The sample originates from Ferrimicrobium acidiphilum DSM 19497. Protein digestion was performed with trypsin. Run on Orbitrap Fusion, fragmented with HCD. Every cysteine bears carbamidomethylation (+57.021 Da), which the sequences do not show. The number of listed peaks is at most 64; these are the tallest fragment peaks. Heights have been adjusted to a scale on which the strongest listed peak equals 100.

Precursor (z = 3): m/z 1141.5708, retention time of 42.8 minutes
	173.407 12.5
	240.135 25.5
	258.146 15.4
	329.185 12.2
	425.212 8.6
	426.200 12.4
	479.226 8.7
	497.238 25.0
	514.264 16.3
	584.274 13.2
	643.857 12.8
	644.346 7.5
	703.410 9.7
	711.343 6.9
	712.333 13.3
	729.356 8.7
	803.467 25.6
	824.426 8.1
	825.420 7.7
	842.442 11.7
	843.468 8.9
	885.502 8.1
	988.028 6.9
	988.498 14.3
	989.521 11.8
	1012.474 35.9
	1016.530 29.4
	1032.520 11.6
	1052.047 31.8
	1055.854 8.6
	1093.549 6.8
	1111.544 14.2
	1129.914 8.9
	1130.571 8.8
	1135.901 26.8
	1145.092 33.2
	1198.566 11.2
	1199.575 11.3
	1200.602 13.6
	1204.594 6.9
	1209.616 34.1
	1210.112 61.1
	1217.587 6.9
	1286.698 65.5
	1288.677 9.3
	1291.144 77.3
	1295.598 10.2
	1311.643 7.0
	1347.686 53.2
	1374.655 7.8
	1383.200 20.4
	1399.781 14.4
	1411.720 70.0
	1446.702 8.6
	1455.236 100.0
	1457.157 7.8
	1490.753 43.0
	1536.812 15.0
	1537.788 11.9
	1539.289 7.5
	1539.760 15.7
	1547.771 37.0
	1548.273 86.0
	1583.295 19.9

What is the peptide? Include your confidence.
GSIANASGALYEWAGGYAFHLPTVADAGKIEASK [99%]

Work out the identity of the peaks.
[(240.135, "b(3)-H2O"), (258.146, "b(3)"), (329.185, "b(4)"), (425.212, "b(5)-H2O"), (426.200, "b(5)-NH3"), (497.238, "b(6)-NH3"), (514.264, "b(6)"), (584.274, "b(7)-NH3"), (643.857, "y(13)^2+"), (711.343, "b(9)-H2O"), (712.333, "b(9)-NH3"), (729.356, "b(9)"), (803.467, "y(8)"), (824.426, "b(10)-H2O"), (825.420, "b(10)-NH3"), (842.442, "b(10)"), (988.028, "y(19)^2+"), (989.521, "y(10)"), (1012.474, "b(20)^2+"), (1016.530, "y(20)^2+"), (1052.047, "y(21)^2+"), (1135.901, "parent-NH3^3+"), (1145.092, "y(22)^2+"), (1200.602, "y(23)-H2O^2+"), (1209.616, "y(23)^2+"), (1210.112, "y(23)^2+ 13C"), (1217.587, "b(24)^2+"), (1286.698, "y(13)"), (1291.144, "y(24)^2+"), (1347.686, "y(25)^2+"), (1374.655, "b(28)^2+"), (1383.200, "y(26)^2+"), (1399.781, "y(14)"), (1411.720, "y(27)^2+"), (1446.702, "y(28)-NH3^2+"), (1455.236, "y(28)^2+"), (1490.753, "y(29)^2+"), (1547.771, "y(30)^2+"), (1548.273, "y(30)^2+ 13C"), (1583.295, "y(31)^2+")]

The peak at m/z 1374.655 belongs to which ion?
It is b(28)^2+ at m/z 1374.655: the first 28 residues (GSIANASGALYEWAGGYAFHLPTVADAG), charge 2+.

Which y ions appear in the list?
y8, y10, y13, y14, y19, y20, y21, y22, y23, y24, y25, y26, y27, y28, y29, y30 and y31.

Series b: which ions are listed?
b3, b4, b6, b9, b10, b20, b24 and b28.